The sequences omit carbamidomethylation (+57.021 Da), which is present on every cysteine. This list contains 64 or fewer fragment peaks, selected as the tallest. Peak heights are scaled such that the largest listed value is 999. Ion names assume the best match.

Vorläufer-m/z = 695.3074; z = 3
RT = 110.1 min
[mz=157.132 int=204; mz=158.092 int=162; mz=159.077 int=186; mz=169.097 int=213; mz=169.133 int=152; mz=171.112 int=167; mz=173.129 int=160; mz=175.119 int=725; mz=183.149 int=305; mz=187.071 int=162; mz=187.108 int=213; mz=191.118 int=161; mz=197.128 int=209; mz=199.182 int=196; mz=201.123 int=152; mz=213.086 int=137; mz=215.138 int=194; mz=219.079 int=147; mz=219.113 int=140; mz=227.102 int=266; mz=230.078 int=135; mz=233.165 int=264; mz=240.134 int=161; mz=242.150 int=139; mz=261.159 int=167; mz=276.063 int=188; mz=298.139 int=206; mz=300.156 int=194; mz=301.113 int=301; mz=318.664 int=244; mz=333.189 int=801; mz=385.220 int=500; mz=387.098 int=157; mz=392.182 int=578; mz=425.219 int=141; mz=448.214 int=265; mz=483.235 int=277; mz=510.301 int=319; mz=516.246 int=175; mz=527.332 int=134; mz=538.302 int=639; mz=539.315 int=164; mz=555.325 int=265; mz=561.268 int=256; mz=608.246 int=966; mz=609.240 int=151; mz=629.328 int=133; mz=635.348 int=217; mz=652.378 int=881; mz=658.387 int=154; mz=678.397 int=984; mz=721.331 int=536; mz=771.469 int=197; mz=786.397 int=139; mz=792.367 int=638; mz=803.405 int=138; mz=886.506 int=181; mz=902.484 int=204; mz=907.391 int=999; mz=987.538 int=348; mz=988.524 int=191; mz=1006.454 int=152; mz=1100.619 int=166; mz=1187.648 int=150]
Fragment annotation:
y1 175.12
y3 333.19
y4 448.21
y5 608.25
y6 721.33
y7 792.37
y8 907.39
y9 1006.45
b2 261.16
b5 561.27
y1-NH3 158.09
a2 233.17
int. DAI 300.16
int. NDA 301.11
Peptide: FLNDAIECDVDALCDGTR (very strong, 99%)
Mods: only the fixed ones
Formula: C85H134N24O33S2
Calculated monoisotopic mass: 2082.8987 Da
Precursor error: +0.8 ppm
Explained intensity: 35%
Bonds covered: 10 of 17
Source protein: Carbamoyl phosphate synthase large chain (carB, Q1LLA4)
Species: Cupriavidus metallidurans

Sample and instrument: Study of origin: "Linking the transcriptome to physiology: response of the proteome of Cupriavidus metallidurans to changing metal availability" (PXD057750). Source organism: Cupriavidus metallidurans CH34. Sample details: medium: Tris-buffered mineral salt medium with sodium gluconate. Protease: trypsin. Spectra were recorded on Orbitrap Exploris 480 using HCD fragmentation.